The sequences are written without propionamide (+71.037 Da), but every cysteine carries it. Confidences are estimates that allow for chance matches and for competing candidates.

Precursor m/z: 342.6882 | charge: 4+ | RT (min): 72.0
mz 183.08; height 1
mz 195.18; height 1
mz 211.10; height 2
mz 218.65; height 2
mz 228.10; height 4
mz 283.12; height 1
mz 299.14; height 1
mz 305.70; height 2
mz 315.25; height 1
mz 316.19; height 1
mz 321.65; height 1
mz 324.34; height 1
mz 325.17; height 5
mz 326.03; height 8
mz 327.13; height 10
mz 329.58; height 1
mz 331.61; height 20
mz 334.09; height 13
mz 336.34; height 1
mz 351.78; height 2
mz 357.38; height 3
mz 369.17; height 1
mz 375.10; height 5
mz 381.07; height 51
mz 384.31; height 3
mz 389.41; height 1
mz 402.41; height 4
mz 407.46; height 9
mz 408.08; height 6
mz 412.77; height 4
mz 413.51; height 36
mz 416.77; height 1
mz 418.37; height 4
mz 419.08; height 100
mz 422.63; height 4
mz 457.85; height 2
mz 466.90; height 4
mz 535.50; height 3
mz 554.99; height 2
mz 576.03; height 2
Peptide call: LNAHETANKLEK
Chance of being right: 0.99
Elemental formula: C58H98N18O20 | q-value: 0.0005
Fragment matches: 402.41 -> y7²⁺, 466.90 -> y8²⁺, 535.50 -> y9²⁺, 381.07 -> y10³⁺, 419.08 -> y11³⁺, 228.10 -> b2, 334.09 -> b6²⁺, 327.13 -> b9³⁺

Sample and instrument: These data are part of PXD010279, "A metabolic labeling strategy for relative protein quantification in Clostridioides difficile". The sample was prepared from Clostridioides difficile 630. Recorded for this sample: strain: 630Δerm; material: cells; extract: cytosolic protein fraction; medium: brain heart infusion (BHI) complex medium; time: late exponential phase; internal standard: 15N-labelled cells grown on 15N-CDCM. Peptides were produced with trypsin as the protease. The measurements used LTQ Orbitrap Velos as the mass spectrometer and CID for fragmentation. The fragment scans are low resolution (about ±0.5 m/z).